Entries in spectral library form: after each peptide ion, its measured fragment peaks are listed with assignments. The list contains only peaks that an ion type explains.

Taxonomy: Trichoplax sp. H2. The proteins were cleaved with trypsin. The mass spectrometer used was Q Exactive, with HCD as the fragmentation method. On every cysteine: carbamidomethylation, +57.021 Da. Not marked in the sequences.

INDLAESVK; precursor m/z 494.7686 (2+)
{72.08, 24} imm V
{84.04, 5} imm E-H2O
{84.08, 11} imm K-NH3
{86.10, 100} imm L/I
{87.06, 5} imm N
{88.04, 2} imm D
{102.06, 2} imm E
{129.10, 16} y1-H2O
{130.09, 4} y1-NH3
{147.11, 9} y1
{200.14, 2} a2
{211.11, 2} b2-NH3
{228.13, 2} b2
{246.18, 7} y2
{343.16, 2} b3
{533.29, 7} y5
{646.37, 4} y6
{761.40, 5} y7
{875.45, 2} y8
Match confidence: very strong, 99%

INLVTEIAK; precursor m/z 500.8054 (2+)
{72.08, 17} imm V
{74.06, 11} imm T
{84.04, 7} imm E-H2O
{84.08, 7} imm K-NH3
{86.10, 100} imm L/I
{87.06, 4} imm N
{102.06, 2} imm E
{129.10, 9} y1-H2O
{130.09, 4} y1-NH3
{147.11, 8} y1
{200.14, 7} a2
{201.12, 2} y2-NH3
{211.11, 2} b2-NH3
{215.14, 4} internal-EI-CO
{218.15, 5} y2
{225.12, 2} internal-EI-H2O
{228.13, 12} b2
{243.13, 2} internal-EI
{331.23, 4} y3
{561.32, 9} y5
Match confidence: very strong, 99%

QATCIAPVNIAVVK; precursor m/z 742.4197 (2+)
{129.10, 100} y1-H2O
{130.09, 13} y1-NH3
{133.04, 15} imm C(cam)
{147.11, 22} y1
{172.11, 16} a2
{182.09, 11} b2-H2O
{183.08, 9} b2-NH3
{200.10, 30} b2
{246.18, 12} y2
{268.16, 10} internal-APV
{283.14, 18} b3-H2O
{284.12, 14} b3-NH3
{301.15, 19} b3
{311.17, 11} internal-PVN
{375.17, 9} internal-TCI
{416.29, 18} y4
{444.15, 16} b4-NH3
{495.29, 15} internal-PVNIA
{556.25, 6} b5-H2O
{557.24, 9} b5-NH3
{594.36, 10} internal-PVNIAV
{627.29, 15} b6-H2O
{733.41, 34} prec-H2O++
{839.53, 83} y8
{910.57, 77} y9
{937.44, 9} b9-H2O
{1023.66, 20} y10
{1284.72, 16} y12
Match confidence: very strong, 99%

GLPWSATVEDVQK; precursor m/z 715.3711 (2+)
{101.07, 4} imm Q
{102.06, 4} imm E
{129.10, 30} y1-H2O
{130.09, 12} y1-NH3
{143.12, 42} a2
{147.11, 30} y1
{159.08, 3} internal-SA
{159.09, 17} imm W
{171.11, 18} b2
{173.13, 5} internal-TV-CO
{201.12, 6} internal-TV
{215.10, 3} internal-DV
{256.14, 76} internal-PW-CO
{258.14, 14} y2-NH3
{268.17, 10} b3
{274.12, 3} internal-WS
{275.17, 14} y2
{284.14, 100} internal-PW
{344.15, 4} internal-VED
{353.16, 4} internal-PWS-H2O
{371.17, 21} internal-PWS
{374.24, 14} y3
{442.21, 6} internal-PWSA
{489.26, 14} y4
{618.31, 14} y5
{621.31, 22} y11-H2O++
{630.32, 88} y11++
{717.37, 14} y6
{818.42, 27} y7
{889.45, 23} y8
{958.48, 5} y9-H2O
{976.49, 89} y9
{1162.56, 22} y10
Match confidence: very strong, 99%

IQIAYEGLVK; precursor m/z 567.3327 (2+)
{84.04, 6} imm E-H2O
{84.08, 5} imm K-NH3
{86.10, 100} imm L/I
{101.07, 5} imm Q
{102.06, 3} imm E
{129.10, 9} y1-H2O
{130.09, 4} y1-NH3
{136.08, 6} imm Y
{147.11, 8} y1
{157.13, 14} internal-IA-CO
{159.08, 2} internal-EG-CO
{185.13, 9} internal-IA
{187.07, 1} internal-EG
{207.11, 6} internal-AY-CO
{214.15, 2} a2
{225.12, 7} b2-NH3
{235.11, 1} internal-AY
{242.15, 21} b2
{246.18, 4} y2
{355.23, 1} b3
{416.29, 3} y4
{501.78, 3} y9-H2O++
{708.39, 4} y6
{779.43, 8} y7
{892.51, 10} y8
Match confidence: very strong, 99%